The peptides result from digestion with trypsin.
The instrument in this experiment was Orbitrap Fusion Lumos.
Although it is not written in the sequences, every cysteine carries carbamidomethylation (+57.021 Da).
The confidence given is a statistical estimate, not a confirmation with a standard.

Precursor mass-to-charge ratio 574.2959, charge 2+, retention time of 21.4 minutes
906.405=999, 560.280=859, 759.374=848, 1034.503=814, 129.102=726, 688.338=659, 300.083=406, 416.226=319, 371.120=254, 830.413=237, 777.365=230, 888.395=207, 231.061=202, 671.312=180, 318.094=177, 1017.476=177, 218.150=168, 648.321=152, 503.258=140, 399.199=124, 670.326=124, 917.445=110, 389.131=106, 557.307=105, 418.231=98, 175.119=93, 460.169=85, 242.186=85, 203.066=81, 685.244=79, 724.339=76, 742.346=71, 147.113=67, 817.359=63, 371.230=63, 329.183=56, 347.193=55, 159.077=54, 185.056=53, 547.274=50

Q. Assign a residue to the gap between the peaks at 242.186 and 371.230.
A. Gap 129.044: glutamate (E), residue mass 129.043.

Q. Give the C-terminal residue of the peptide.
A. The residue is lysine (K).

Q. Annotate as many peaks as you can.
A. 147.113: y1, 218.150: y2, 347.193: y3, 418.231: y4, 547.274: y5, 648.321: y6, 777.365: y7, 906.405: y8, 1034.503: y9, 242.186: b2, 371.230: b3, 129.102: y1-18, 329.183: y3-18, 888.395: y8-18, 1017.476: y9-17

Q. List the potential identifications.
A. IKEETEAEAK
Posterior probability: 99%

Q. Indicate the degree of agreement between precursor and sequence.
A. Calc. m/z 574.2957, error +0.4 ppm.

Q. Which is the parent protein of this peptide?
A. Uncharacterized protein (g.19952, A0A1B6GMB1, Cuerna arida), residues 320 to 329; it is shared, with other genes numbering 2.